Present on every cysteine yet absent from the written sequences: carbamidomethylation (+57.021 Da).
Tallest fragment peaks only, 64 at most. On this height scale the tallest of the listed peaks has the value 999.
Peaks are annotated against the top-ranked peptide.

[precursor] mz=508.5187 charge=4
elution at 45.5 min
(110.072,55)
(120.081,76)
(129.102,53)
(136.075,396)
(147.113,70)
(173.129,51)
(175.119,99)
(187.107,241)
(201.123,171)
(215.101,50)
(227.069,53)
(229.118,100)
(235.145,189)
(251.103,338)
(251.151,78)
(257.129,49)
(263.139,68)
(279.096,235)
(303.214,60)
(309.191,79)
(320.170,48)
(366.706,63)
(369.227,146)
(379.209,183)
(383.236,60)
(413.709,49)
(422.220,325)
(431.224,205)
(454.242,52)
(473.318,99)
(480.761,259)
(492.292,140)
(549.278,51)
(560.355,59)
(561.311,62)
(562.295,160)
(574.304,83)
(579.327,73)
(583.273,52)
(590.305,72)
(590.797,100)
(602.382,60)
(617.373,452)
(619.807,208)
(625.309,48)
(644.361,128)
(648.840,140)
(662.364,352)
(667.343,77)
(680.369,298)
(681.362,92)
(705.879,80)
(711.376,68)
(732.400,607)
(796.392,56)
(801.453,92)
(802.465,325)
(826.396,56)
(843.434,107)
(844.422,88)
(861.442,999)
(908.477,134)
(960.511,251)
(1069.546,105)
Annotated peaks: 175.119 = y1, 303.214 = y2, 473.318 = y4, 560.355 = y5, 617.373 = y6, 309.191 = y6²⁺, 732.400 = y7, 366.706 = y7²⁺, 861.442 = y8, 431.224 = y8²⁺, 960.511 = y9, 480.761 = y9²⁺, 562.295 = y10²⁺, 619.807 = y11²⁺, 379.209 = b3, 492.292 = b4, 579.327 = b5, 680.369 = b6, 908.477 = b8, 843.434 = y8-H2O, 844.422 = y8-NH3, 422.220 = y8-H2O²⁺, 667.343 = y12-H2O²⁺, 561.311 = b5-H2O, 662.364 = b6-H2O, 173.129 = internal LS-CO, 201.123 = internal LS, 229.118 = internal ID, 235.145 = internal YV-CO, 251.103 = internal DY-CO, 251.151 = internal HL, 263.139 = internal YV, 279.096 = internal DY, 110.072 = imm H, 136.075 = imm Y
Call: IQHLSTIDYVEDGSGIKR
Est. probability: 0.99
Not ruled out: n/a
Error: +1.2 ppm
Matched intensity: 74%
Cleavages seen: 14 of 17
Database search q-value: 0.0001
Neutral mass: 2030.046 Da
Order taken from the database: I1-H3, G15-I16

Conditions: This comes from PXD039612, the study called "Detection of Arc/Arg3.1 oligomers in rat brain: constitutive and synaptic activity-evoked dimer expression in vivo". The material is from Rattus norvegicus. Proteolysis was carried out with trypsin. Setup: Orbitrap Exploris 480, HCD.